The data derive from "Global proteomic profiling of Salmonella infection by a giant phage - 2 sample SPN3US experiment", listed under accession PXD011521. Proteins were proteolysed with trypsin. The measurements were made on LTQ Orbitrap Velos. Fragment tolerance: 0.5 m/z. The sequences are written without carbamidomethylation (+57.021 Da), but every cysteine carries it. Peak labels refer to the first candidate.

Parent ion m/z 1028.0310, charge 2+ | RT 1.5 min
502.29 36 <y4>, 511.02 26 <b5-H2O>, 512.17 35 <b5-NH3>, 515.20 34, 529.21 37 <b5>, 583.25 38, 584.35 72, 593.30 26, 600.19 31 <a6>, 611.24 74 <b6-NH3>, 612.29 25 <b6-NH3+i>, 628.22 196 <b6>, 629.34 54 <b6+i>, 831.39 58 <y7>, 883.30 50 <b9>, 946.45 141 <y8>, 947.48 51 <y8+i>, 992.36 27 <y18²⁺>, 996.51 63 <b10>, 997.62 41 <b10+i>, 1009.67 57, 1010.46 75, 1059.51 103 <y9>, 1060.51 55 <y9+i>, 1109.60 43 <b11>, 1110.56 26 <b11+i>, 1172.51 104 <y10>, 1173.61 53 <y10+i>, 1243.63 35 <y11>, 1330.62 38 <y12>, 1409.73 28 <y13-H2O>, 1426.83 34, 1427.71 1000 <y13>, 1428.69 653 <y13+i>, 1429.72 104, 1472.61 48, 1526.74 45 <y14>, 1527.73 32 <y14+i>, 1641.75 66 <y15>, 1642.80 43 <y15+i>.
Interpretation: ANDIDVPSALIDSEIDVLR
Conf.: 99%
Molecular formula: C88H147N23O33; Matched intensity: 87%; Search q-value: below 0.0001